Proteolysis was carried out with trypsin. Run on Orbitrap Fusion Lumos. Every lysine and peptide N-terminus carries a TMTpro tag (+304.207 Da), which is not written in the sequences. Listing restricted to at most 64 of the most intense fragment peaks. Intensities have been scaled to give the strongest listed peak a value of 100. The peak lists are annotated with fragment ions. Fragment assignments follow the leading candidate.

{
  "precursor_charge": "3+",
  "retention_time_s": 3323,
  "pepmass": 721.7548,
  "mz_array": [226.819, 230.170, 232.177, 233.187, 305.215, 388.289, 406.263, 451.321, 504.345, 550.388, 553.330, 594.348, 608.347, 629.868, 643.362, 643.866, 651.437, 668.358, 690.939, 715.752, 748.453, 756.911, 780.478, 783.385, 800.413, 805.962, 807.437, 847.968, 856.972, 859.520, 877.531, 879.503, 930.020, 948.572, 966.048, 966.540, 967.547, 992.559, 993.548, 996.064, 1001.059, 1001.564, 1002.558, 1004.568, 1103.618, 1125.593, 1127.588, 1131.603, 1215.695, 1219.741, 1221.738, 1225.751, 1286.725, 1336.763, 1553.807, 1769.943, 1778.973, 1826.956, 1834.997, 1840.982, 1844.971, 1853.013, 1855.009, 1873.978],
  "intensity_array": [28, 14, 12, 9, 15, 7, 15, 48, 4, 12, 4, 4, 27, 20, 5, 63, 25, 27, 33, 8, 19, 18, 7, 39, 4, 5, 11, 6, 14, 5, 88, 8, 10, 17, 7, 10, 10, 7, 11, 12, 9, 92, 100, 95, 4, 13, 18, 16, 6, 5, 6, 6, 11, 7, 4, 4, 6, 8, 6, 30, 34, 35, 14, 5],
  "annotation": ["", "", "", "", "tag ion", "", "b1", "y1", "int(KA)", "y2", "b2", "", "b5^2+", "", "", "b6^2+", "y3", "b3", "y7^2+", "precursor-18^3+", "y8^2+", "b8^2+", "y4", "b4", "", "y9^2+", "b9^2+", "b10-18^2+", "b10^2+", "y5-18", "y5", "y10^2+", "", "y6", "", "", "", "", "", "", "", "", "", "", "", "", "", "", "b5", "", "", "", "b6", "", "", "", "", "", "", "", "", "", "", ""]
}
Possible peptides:
1) TFDDKAPETVK, secure
Theoretical neutral mass: 2162.2405 Da
Error: +1.0 ppm
Intensity explained: 44%
Backbone bonds with an ion: 10 of 10
Neutral mass: 2162.243 Da
Order not fixed by the main ion series: none